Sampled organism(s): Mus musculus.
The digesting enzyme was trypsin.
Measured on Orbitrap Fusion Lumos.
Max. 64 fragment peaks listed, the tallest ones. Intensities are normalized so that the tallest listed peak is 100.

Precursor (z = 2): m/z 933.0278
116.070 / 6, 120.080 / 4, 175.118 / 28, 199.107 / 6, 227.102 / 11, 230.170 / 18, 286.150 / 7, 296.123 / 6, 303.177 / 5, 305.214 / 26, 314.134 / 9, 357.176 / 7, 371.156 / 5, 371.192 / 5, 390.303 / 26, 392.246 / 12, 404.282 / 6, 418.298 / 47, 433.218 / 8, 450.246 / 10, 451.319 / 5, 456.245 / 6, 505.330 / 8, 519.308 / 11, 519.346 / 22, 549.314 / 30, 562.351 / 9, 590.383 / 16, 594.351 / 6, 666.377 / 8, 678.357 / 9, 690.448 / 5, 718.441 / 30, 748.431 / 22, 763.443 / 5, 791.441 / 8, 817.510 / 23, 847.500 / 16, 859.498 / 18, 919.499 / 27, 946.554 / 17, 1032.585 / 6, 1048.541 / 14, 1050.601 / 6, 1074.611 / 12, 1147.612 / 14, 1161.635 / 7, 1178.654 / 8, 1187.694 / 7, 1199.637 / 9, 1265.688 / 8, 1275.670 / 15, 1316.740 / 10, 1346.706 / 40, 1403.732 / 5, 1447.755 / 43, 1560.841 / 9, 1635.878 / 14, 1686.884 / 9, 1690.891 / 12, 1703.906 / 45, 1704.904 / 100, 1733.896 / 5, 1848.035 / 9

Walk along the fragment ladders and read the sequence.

The uncharged mass of the precursor at m/z 933.0278 (2+) is 1864.041 Da.

Here is the y series, read from the C-terminus and starting from water plus a proton (19.018):
y1 175.118: +156.100 = R
y2 303.177: +128.059 = Q
y3 450.246: +147.069 = F
y4 549.314: +99.068 = V
y5 678.357: +129.043 = E
y6 791.441: +113.084 = L/I
y7 919.499: +128.058 = Q
y8 1048.541: +129.042 = E
y9 1147.612: +99.071 = V
y10 1275.670: +128.058 = Q
y11 1346.706: +71.036 = A
y12 1447.755: +101.049 = T
End of the y ladder to MH+: 417.29 = L/I with the terminal +304.21

b series read N-terminus first; origin at a proton (1.007):
b1 418.298: +417.291 = L/I with the terminal +304.21
b2 519.346: +101.048 = T
b3 590.383: +71.037 = A
b4 718.441: +128.058 = Q
b5 817.510: +99.069 = V
b6 946.554: +129.044 = E
b7 1074.611: +128.057 = Q
b8 1187.694: +113.083 = L/I
b9 1316.740: +129.046 = E

The assignment is (+304.21)-LTAQVEQLEVFQR, and calculation gives its mass as 1864.038 Da. The steps do not tell L from I, so the letters chosen there are not shown by the ladders.

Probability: 0.99
Interpreted peaks: y1 = 175.118; y2 = 303.177; y3 = 450.246; y4 = 549.314; y5 = 678.357; y6 = 791.441; y7 = 919.499; y8 = 1048.541; y9 = 1147.612; y10 = 1275.670; y11 = 1346.706; y12 = 1447.755; b1 = 418.298; b2 = 519.346; b3 = 590.383; b4 = 718.441; b5 = 817.510; b6 = 946.554; b7 = 1074.611; b8 = 1187.694; b9 = 1316.740; y2-NH3 = 286.150; y3-NH3 = 433.218; a1 = 390.303; a4 = 690.448; internal QVE = 357.176; internal EQL = 371.192; imm F = 120.080; tag ion = 305.214